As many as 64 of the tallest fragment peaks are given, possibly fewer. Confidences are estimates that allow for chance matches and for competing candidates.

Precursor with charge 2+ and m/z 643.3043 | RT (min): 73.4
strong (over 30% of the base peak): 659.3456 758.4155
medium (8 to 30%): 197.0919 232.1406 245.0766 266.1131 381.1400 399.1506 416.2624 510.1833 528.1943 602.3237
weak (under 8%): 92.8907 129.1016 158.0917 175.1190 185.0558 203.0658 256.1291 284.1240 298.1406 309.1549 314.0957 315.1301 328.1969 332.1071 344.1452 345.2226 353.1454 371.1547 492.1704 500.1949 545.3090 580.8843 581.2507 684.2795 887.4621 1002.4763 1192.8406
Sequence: VN[Ammonia-loss]SDEVGGEALGR [75%]
Observed mass: 1284.594 Da
Assigned peaks:
175.1190: y1
232.1406: y2
345.2226: y3
416.2624: y4
545.3090: y5
602.3237: y6
659.3456: y7
758.4155: y8
887.4621: y9
1002.4763: y10
197.0919: b2
284.1240: b3
399.1506: b4
528.1943: b5
684.2795: b7
158.0917: y1-NH3
328.1969: y3-NH3
266.1131: b3-H2O
381.1400: b4-H2O
510.1833: b5-H2O
256.1291: a3
371.1547: a4
500.1949: a5
185.0558: int N[Ammonia-loss]S
203.0658: int SD
245.0766: int DE
314.0957: int SDE-H2O
315.1301: int GGEA
332.1071: int SDE
344.1452: int DEV

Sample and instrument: enzyme=trypsin. The instrument was Q Exactive Plus.